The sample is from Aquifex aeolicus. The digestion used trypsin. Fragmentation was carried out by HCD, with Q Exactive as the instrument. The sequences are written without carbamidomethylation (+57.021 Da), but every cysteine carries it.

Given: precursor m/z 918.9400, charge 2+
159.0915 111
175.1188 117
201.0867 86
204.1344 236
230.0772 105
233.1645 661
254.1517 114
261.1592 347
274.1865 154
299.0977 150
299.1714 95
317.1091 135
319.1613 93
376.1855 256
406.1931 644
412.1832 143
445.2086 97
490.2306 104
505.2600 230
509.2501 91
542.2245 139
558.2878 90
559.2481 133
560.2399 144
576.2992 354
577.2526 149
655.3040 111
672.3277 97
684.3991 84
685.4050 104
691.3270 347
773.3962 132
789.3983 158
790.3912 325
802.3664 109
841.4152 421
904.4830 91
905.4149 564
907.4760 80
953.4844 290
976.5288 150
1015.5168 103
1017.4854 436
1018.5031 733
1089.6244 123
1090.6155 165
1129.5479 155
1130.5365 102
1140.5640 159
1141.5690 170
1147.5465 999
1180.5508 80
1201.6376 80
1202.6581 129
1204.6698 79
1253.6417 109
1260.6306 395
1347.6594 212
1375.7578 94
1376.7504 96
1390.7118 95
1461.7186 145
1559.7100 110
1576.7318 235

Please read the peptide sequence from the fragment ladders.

At charge 2+, a precursor m/z of 918.9400 gives a neutral mass of 1835.865 Da.

Reading the y ions from the C-terminus, with water plus a proton (19.018) as the start:
y2 204.1344: +185.1166 = a gap consistent with G + K
y3 319.1613: +115.0269 = D
y4 406.1931: +87.0318 = S
y5 505.2600: +99.0669 = V
y6 576.2992: +71.0392 = A
y7 691.3270: +115.0278 = D
y8 790.3912: +99.0642 = V
y9 905.4149: +115.0237 = D
y10 1018.5031: +113.0882 = L/I
y11 1147.5465: +129.0434 = E
y12 1260.6306: +113.0841 = L/I
y13 1347.6594: +87.0288 = S
y14 1461.7186: +114.0592 = N
y15 1576.7318: +115.0132 = D
Going from the last y ion to the whole peptide (MH+): 260.14 = a gap consistent with F + L/I

Beginning at a proton (1.007), read the b ions from the N-terminus:
b2 261.1592: +260.1519 = a gap consistent with F + L/I
b3 376.1855: +115.0263 = D
b4 490.2306: +114.0451 = N
b5 577.2526: +87.0220 = S

Reading, N- to C-terminus: {260.1519}DNSLELDVDAVSD{185.1166} (unresolved stretches are given as masses). L stands for leucine or isoleucine, which have the same mass.

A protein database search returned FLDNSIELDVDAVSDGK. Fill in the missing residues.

FL accounts for the 260.1519 gap (calc. 260.152).
GK accounts for the 185.1166 gap (calc. 185.116).
Total: 1835.879 Da calculated, 1835.865 Da from the precursor.

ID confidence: probable, 90%
Marked peaks:
y11 1147.55
y10 1018.50
a2 233.16
y4 406.19
y9 905.41
y12 1260.63
y6 576.30
b2 261.16
y7 691.33
y8 790.39
b3 376.19
y2 204.13
y15 1576.73
y5 505.26
y13 1347.66
b10-NH3 1129.55
int. DNS-H2O 299.10
b5 577.25
y14 1461.72
b5-NH3 560.24
int. DNS 317.11
b5-H2O 559.25
y15-NH3 1559.71
b7-NH3 802.37
int. DN 230.08
b4 490.23
b6-H2O 672.33
y3 319.16
y6-H2O 558.29